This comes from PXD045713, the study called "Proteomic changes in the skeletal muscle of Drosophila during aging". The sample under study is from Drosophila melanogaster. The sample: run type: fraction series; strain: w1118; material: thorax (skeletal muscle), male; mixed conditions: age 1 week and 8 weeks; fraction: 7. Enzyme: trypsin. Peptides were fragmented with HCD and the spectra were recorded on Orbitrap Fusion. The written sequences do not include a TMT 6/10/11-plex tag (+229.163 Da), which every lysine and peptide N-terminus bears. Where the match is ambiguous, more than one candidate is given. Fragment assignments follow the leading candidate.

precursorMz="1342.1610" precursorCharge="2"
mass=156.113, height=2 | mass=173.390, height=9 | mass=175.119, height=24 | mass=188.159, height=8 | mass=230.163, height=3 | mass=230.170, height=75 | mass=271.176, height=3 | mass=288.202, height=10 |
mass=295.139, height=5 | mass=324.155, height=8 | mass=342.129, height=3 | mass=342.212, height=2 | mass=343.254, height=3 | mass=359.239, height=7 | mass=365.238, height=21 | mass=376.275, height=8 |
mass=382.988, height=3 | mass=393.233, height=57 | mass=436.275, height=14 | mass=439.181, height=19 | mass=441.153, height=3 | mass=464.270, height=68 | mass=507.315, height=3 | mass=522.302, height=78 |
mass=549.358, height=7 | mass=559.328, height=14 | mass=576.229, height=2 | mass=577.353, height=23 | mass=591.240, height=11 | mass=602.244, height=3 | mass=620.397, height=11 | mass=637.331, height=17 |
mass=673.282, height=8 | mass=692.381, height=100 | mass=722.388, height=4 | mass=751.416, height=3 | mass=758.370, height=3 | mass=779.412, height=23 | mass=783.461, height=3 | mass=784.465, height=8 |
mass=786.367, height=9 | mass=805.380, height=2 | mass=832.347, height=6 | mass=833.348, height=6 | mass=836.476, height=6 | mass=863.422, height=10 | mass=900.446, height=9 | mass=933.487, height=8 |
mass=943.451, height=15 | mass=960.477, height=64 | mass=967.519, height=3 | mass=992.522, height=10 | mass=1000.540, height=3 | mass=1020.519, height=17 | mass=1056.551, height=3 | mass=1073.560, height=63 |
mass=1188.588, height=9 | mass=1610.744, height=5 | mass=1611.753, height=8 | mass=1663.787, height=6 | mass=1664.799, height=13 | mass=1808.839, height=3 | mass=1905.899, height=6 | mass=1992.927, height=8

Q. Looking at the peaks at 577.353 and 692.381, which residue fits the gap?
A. Between the peaks lies a gap of 115.028, matching aspartate (D), for which the residue mass is 115.027.

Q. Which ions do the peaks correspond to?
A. y1 175.119, y2 288.202, y3 359.239, y4 522.302, y5 637.331, y7 863.422, y8 960.477, y9 1073.560, y10 1188.588, y14 1663.787, b1 393.233, b2 464.270, b3 577.353, b4 692.381, b5 779.412, b7 933.487, b8 1020.519, b13 1610.744, y2-17 271.176, y3-17 342.212, y8-17 943.451, a1 365.238, a2 436.275, a3 549.358, a5 751.416, a8 992.522, internal PPE 324.155, internal PED 342.129, internal PPED 439.181, internal PEDYA 576.229, internal PSQYD 591.240, internal PPEDY 602.244, internal PPEDYA 673.282, tag ion 230.170, b13+i 1611.753

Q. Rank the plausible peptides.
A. {"YAIDSPGSPSQYDIPPEDYALR": 0.99}

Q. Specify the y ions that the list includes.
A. y1, y2, y3, y4, y5, y7, y8, y9, y10 and y14.

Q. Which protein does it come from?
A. GH23568p (parvin, Q9VWD0), residues 50 to 71.

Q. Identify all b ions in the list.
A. b1, b2, b3, b4, b5, b7, b8 and b13.

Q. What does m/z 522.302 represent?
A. The peak at m/z 522.302 is assigned to y4, which represents the last 4 residues (YALR), charge 1+.